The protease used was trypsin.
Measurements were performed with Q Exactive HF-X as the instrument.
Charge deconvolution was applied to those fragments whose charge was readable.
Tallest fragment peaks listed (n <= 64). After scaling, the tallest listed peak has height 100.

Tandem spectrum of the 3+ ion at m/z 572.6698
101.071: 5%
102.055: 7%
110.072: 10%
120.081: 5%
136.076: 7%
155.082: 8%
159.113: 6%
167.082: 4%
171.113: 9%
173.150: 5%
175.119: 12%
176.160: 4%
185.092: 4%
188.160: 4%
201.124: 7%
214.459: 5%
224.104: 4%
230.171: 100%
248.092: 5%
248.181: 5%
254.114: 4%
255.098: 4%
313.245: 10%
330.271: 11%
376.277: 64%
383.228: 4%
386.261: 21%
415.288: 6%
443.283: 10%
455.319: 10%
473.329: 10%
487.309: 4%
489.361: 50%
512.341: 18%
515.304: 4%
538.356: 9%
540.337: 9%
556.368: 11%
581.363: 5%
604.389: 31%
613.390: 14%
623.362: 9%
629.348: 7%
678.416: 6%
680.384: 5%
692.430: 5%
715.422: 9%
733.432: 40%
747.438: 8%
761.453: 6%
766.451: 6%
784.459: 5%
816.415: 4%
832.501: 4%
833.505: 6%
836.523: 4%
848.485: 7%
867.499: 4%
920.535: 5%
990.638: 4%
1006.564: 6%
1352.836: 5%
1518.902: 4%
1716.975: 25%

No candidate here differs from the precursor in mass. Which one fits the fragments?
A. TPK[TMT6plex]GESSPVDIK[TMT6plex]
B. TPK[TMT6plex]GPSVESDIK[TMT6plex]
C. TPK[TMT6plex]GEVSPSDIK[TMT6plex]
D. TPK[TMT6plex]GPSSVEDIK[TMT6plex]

Candidate D.

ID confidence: very high, 99%
Marked peaks:
376.277	y1
489.361	y2
604.389	y3
733.432	y4
832.501	y5
1006.564	y7
556.368	b3
613.390	b4
715.422	y4-H2O
538.356	b3-H2O
692.430	b5-H2O
171.113	a2
512.341	int(PK[TMT6plex]G)
102.055	immonium E
230.171	cleaved tag